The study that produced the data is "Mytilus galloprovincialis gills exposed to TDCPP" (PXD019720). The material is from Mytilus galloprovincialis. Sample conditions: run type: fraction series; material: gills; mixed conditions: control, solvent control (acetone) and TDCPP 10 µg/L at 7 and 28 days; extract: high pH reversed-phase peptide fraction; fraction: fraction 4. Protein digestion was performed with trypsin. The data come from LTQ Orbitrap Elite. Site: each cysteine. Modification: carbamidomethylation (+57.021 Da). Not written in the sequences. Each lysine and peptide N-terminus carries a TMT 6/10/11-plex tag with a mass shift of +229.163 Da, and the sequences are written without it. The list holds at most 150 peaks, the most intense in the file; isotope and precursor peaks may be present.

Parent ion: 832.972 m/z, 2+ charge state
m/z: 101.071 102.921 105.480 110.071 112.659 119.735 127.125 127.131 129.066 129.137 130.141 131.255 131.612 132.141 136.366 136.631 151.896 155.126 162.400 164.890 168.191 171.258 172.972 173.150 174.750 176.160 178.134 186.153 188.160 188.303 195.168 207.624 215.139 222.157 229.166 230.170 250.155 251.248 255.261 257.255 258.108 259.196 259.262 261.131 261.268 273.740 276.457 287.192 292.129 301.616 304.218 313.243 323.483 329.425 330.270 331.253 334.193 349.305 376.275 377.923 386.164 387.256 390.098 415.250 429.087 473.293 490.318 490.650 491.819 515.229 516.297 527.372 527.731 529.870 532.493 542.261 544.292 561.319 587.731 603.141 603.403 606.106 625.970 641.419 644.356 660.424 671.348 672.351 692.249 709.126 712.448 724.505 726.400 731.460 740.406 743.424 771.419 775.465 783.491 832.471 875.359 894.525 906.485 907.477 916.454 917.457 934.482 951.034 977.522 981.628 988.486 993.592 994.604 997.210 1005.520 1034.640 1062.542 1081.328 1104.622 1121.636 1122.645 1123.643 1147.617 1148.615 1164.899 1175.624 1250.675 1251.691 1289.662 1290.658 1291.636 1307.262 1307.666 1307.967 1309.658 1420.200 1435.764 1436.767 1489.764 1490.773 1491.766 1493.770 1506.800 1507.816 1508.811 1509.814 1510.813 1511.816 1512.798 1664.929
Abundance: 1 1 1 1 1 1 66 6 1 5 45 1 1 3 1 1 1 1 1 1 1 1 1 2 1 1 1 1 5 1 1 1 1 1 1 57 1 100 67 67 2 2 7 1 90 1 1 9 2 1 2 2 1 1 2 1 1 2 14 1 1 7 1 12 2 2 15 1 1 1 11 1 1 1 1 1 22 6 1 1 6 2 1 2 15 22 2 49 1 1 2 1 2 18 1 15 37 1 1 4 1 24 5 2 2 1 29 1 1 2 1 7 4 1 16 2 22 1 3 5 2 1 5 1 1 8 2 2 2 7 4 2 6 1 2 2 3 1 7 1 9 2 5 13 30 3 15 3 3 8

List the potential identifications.
GQEQVYAGLNK, probability 99%

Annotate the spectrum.
| m/z | ion |
|---|---|
| 101.071 | imm. Q |
| 127.125 | reporter |
| 127.131 | reporter |
| 129.137 | reporter |
| 130.141 | reporter |
| 230.170 | intact tag |
| 259.196 | a1 |
| 287.192 | b1 |
| 292.129 | internal YAG |
| 376.275 | y1 |
| 386.164 | internal QEQ |
| 387.256 | a2 |
| 415.250 | b2 |
| 473.293 | y2-NH3 |
| 490.318 | y2 |
| 516.297 | a3 |
| 544.292 | b3 |
| 603.403 | y3 |
| 644.356 | a4 |
| 660.424 | y4 |
| 672.351 | b4 |
| 731.460 | y5 |
| 743.424 | a5 |
| 771.419 | b5 |
| 894.525 | y6 |
| 906.485 | a6 |
| 934.482 | b6 |
| 977.522 | a7 |
| 988.486 | b7-NH3 |
| 993.592 | y7 |
| 1005.520 | b7 |
| 1062.542 | b8 |
| 1104.622 | y8-NH3 |
| 1175.624 | b9 |
| 1289.662 | b10 |
| 1664.929 | precursor |

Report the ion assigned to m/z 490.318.
The peak at m/z 490.318 is assigned to y2, which represents the last 2 residues (NK), charge 1+.